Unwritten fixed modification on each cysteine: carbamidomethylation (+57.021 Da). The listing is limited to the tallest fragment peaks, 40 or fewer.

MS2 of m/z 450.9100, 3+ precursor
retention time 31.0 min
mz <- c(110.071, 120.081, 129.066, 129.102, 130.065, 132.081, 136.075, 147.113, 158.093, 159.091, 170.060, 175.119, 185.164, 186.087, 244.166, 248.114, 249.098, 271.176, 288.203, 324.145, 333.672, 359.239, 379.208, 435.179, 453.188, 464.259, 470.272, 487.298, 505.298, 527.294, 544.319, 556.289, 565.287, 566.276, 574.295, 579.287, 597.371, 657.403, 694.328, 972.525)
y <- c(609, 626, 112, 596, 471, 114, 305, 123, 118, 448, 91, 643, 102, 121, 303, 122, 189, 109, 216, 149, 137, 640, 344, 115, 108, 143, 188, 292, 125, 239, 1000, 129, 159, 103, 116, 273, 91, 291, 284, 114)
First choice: LQHWELGQALR
Certainty: 90%
Elemental formula: C61H95N19O16 | Mass error: -9.1 ppm | Share of listed intensity explained: 59% | Source protein: Lysosomal acid phosphatase (ACP2, P11117) | Species: Homo sapiens | Order not shown by the fragments: L1-H3
Fragment assignments:
110.071,immonium H
158.093,y1-NH3
159.091,immonium W
175.119,y1
186.087,int(GQ)
271.176,y2-NH3
288.203,y2
324.145,int(HW)
359.239,y3
379.208,b3
435.179,int(HWE-H2O)
453.188,int(HWE)
470.272,y4-NH3
487.298,y4
527.294,y5-NH3
544.319,y5
565.287,b4
657.403,y6
694.328,b5
972.525,y8

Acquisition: The sample was sourced from Homo sapiens. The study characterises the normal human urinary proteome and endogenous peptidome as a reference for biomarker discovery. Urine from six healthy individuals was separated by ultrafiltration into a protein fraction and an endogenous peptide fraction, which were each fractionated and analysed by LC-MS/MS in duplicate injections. Sample conditions: material: urine; clinical group: healthy; extract: protein fraction (ultrafiltration retentate, digested); fraction: fraction 7-9; method: LC-MS/MS, Q Exactive. The peptide ions were fragmented by HCD.